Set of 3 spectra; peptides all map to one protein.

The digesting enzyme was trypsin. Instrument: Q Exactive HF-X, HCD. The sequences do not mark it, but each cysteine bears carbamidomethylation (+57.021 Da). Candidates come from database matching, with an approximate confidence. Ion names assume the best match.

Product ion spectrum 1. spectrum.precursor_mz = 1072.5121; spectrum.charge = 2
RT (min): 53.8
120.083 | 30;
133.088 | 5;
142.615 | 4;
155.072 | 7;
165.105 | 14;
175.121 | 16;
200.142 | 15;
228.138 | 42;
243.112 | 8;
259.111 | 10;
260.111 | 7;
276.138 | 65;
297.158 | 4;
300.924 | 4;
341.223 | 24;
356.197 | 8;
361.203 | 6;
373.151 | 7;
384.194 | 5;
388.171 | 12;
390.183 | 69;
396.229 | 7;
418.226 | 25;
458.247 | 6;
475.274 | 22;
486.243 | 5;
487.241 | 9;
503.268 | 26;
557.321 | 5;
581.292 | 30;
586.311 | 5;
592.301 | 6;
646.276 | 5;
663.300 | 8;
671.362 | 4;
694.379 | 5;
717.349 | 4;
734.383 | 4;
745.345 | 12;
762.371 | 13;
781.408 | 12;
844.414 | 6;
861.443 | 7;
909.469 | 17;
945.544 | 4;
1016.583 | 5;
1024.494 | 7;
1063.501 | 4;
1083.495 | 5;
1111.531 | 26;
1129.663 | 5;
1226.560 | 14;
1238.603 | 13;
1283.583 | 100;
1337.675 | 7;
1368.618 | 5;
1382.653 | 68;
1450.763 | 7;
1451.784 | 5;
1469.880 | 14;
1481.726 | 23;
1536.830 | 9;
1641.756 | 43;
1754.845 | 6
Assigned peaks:
175.121,y1+ +R
361.203,y2+ +W
418.226,y3+ +G
581.292,y4+ +Y
694.379,y5+ +I
781.408,y6+ +S
909.469,y7+ +Q
1024.494,y8+ +D
1111.531,y9+ +S
1226.560,y10+ +D
1283.583,y11+ +G
1382.653,y12+ +V
1481.726,y13+ +V
1641.756,y14+ +C
1754.845,y15+ +I
276.138,b2+ +FQ
390.183,b3+ +N
503.268,b4+ +I
663.300,b5+ +C
762.371,b6+ +V
861.443,b7+ +V
259.111,b2-NH3+
486.243,b4-NH3+
646.276,b5-NH3+
745.345,b6-NH3+
844.414,b7-NH3+
475.274,a4+
1063.501,precursor-H2O++
200.142,internal NI-CO
228.138,internal NI
243.112,internal QN
260.111,internal CV
356.197,internal QNI
388.171,internal NIC
487.241,internal NICV
120.083,imm. F
Likeliest peptide: FQNICVVGDSDQSIYGWR
Confidence in the match: very strong

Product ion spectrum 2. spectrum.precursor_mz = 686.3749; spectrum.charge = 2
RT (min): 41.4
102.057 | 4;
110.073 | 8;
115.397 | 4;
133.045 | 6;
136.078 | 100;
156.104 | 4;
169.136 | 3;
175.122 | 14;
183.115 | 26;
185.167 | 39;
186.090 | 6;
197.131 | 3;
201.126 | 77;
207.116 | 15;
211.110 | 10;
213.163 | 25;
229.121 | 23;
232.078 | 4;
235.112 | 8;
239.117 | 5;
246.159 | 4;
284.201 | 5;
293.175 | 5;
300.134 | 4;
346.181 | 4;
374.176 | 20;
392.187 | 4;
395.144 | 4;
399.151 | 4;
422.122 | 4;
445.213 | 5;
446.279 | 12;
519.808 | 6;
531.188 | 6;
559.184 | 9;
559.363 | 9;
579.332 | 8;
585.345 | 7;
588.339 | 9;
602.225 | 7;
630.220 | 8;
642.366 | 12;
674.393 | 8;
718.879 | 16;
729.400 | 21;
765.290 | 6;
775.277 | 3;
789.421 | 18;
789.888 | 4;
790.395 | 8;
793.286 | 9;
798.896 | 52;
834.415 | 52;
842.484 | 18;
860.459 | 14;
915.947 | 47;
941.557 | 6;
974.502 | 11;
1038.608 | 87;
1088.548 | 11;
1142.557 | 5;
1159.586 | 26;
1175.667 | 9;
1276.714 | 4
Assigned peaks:
175.122,y1+ +R
246.159,y2+ +A
446.279,y4+ +SL
559.363,y5+ +I
674.393,y6+ +D
789.421,y7+ +D
860.459,y8+ +A
974.502,y9+ +N
1088.548,y10+ +N
1159.586,y11+ +A
213.163,b2+ +LV
284.201,b3+ +A
1142.557,y11-NH3+
185.167,a2+
300.134,internal ANN
Likeliest peptide: LVANNADDISLAR
Confidence in the match: very strong
Apparently also in the isolation window: EVYACCTHPVLSGPAIER (3+), giving b2+ 229.121, b3+ 392.187, y5+ 585.345, y6+ 642.366, y7+ 729.400, y8+ 842.484, y9+ 941.557, y10+ 1038.608, y11+ 1175.667, y12+ 1276.714

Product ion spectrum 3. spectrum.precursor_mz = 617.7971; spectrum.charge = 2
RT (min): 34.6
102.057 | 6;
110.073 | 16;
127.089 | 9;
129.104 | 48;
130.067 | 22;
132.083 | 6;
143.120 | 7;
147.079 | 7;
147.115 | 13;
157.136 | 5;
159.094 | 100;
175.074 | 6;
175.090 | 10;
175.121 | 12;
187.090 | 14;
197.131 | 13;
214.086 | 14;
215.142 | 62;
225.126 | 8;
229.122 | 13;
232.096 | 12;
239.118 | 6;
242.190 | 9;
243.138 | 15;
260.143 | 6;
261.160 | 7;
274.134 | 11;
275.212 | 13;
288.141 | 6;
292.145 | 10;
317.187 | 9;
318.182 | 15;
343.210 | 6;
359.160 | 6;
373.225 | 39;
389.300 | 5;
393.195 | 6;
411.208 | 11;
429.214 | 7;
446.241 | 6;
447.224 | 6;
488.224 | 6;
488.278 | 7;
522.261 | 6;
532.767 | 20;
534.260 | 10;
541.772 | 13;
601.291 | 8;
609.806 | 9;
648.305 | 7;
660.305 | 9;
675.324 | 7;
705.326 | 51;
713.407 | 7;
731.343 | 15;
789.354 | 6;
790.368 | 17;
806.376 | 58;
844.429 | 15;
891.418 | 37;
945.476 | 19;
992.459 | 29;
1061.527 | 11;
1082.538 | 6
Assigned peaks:
147.115,y1+ +K
261.160,y2+ +N
318.182,y3+ +G
447.224,y4+ +E
534.260,y5+ +S
648.305,y6+ +N
705.326,y7+ +G
806.376,y8+ +T
992.459,y9+ +W
243.138,b2+ +EL
129.104,y1-H2O+
429.214,y4-H2O+
789.354,y8-NH3+
488.224,y9-NH3++
225.126,b2-H2O+
411.208,b3-H2O+
102.057,a1+
215.142,a2+
260.143,internal WT-CO
288.141,internal WT
159.094,imm. W
Likeliest peptide: ELWTGNSEGNK
Confidence in the match: very strong

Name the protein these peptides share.
ATP-dependent DNA helicase (pcrA, A0A2X0S2N2, Brochothrix thermosphacta).

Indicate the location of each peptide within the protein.
FQNICVVGDSDQSIYGWR (243-260), ELWTGNSEGNK (310-320), LVANNADDISLAR (399-411).

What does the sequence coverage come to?
The sequence coverage is 42 of 736 residues, equal to 6%.